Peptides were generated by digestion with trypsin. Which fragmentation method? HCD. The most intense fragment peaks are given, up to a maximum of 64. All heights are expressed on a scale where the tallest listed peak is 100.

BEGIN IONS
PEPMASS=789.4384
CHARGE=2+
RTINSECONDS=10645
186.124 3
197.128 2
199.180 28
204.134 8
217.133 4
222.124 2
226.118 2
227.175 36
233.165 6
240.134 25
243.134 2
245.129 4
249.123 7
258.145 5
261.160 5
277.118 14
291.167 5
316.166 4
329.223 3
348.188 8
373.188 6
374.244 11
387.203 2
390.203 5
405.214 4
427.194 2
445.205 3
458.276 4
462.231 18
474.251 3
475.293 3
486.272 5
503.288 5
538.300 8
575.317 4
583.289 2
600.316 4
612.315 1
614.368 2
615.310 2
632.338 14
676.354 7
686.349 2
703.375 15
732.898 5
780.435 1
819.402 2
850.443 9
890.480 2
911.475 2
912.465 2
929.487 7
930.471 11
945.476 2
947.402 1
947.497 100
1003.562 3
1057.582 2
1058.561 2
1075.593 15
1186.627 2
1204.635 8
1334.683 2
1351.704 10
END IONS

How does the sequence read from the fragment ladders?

The precursor, m/z 789.4384 with charge state 2+, has neutral mass 1576.862 Da.

y series | from C-terminus | start H2O + H+ (19.018):
y2 204.134: +185.116 = possibly G + K (order not shown)
y3 291.167: +87.033 = S
y4 348.188: +57.021 = G
y5 462.231: +114.043 = N
y6 575.317: +113.086 = L/I
y7 632.338: +57.021 = G
y8 703.375: +71.037 = A
y9 850.443: +147.068 = F
y10 947.497: +97.054 = P
y11 1075.593: +128.096 = K
y12 1204.635: +129.042 = E
y13 1351.704: +147.069 = F
From the end of the y ladder to the whole peptide (MH+): 226.17 = tentatively L/I + L/I

b series (read from the N-terminus; start 1.007, a proton):
b2 227.175: +226.168 = tentatively L/I + L/I
b3 374.244: +147.069 = F
b4 503.288: +129.044 = E
b(n) 1003.562: +500.274 = a stretch of undetermined residues

Partial sequence: <226.168>FEKPFAGLNGS<185.116>. Each L may be isoleucine.

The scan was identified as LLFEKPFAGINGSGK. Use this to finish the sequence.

LL weighs 226.168, for the gap of 226.168.
GK weighs 185.116, for the gap of 185.116.
The whole peptide comes to 1576.861 Da, against 1576.862 measured.

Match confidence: secure, 99%
Peaks accounted for:
ion	m/z
y2-H2O	186.124
a2	199.180
y2	204.134
int(PF-CO)	217.133
b2	227.175
int(LF-CO)	233.165
int(EK-H2O)	240.134
int(PF)	245.129
int(FE-CO)	249.123
int(EK)	258.145
int(LF)	261.160
int(FE)	277.118
y3	291.167
int(PFA)	316.166
y4	348.188
int(PFAG)	373.188
b3	374.244
int(FEK-H2O)	387.203
int(LFE)	390.203
int(FEK)	405.214
y5-NH3	445.205
y5	462.231
y10++	474.251
a4	475.293
int(PFAGI)	486.272
b4	503.288
y11++	538.300
y6	575.317
int(PFAGIN)	600.316
y7-NH3	615.310
y7	632.338
y13++	676.354
y8-NH3	686.349
y8	703.375
y14++	732.898
precursor-H2O++	780.435
y9	850.443
y10-H2O	929.487
y10-NH3	930.471
y10	947.497
b9	1003.562
y11-H2O	1057.582
y11-NH3	1058.561
y11	1075.593
y12-H2O	1186.627
y12	1204.635
y13-NH3	1334.683
y13	1351.704